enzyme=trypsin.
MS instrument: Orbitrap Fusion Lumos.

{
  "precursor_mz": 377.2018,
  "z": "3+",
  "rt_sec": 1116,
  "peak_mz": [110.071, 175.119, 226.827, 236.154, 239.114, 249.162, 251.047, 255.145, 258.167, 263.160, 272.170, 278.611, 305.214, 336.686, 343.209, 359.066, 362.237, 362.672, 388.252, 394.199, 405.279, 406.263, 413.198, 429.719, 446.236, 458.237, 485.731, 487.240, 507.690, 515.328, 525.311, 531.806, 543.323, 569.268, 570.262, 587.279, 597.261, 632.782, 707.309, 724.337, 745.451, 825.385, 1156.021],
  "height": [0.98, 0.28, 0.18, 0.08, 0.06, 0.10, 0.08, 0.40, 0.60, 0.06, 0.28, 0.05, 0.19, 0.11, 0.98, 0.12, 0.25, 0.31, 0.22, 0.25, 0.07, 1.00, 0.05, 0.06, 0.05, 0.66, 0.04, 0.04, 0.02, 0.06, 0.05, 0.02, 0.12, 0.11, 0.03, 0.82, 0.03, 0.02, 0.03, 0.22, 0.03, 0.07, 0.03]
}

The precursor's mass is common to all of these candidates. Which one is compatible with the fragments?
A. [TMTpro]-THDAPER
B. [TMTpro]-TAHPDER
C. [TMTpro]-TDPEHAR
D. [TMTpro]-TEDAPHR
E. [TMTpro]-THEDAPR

Answer: E ([TMTpro]-THEDAPR). Matched b and y fragment ions: 6 for A, 4 for B, 4 for C, 4 for D and 12 for E.

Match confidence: 0.99
Assigned peaks: 175.119 y1, 272.170 y2, 343.209 y3, 458.237 y4, 587.279 y5, 724.337 y6, 362.672 y6²⁺, 406.263 b1, 543.323 b2, 336.686 b3²⁺, 394.199 b4²⁺, 429.719 b5²⁺, 255.145 y2-NH3, 569.268 y5-H2O, 707.309 y6-NH3, 525.311 b2-H2O, 263.160 b2-H2O²⁺, 515.328 a2, 110.071 imm(H), 305.214 tag ion